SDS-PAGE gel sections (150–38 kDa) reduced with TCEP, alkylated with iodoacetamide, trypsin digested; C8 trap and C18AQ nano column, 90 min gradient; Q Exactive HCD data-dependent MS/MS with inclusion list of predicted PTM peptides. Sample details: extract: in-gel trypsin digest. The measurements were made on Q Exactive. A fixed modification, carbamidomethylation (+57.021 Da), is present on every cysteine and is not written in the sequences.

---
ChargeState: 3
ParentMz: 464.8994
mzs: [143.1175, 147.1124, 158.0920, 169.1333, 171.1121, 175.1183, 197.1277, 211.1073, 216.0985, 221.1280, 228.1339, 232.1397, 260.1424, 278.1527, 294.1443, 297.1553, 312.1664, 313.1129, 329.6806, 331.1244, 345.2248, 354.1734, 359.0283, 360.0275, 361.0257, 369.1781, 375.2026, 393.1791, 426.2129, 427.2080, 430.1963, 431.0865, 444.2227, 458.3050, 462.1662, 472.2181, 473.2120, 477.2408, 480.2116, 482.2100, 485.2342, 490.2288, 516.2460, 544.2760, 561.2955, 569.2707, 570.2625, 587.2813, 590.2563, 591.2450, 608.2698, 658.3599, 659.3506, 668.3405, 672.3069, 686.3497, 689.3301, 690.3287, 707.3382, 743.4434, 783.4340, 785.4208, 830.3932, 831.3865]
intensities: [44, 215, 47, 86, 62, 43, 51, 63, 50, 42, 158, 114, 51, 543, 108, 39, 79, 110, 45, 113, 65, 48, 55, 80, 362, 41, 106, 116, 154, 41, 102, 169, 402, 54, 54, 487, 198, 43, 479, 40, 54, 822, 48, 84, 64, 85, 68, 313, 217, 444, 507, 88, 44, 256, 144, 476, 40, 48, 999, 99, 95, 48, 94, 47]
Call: (+42.01)-KFGDPVVQSDMK
Assignment confidence: 55%
Close rivals: K(+42.01)FGDPVVQSDMK (40%)
The doubt is over which residue is modified.
Measured neutral mass: 1391.676 Da
What each peak is (first sequence):
mz,ion
143.1175,a1
147.1124,y1
169.1333,internal-PV-CO
171.1121,b1
197.1277,internal-PV
216.0985,internal-QS
228.1339,internal-VQ
260.1424,y2-H2O
278.1527,y2
294.1443,b5 2+
313.1129,internal-QSD-H2O
331.1244,internal-QSD
354.1734,y6 2+
369.1781,internal-GDPV
375.2026,b3
393.1791,y3
430.1963,internal-VQSD
462.1662,internal-QSDM
472.2181,b4-H2O
480.2116,y4
490.2288,b4
569.2707,b5-H2O
587.2813,b5
590.2563,y5-H2O
591.2450,y5-NH3
608.2698,y5
658.3599,a6
668.3405,b6-H2O
686.3497,b6
689.3301,y6-H2O
707.3382,y6
785.4208,b7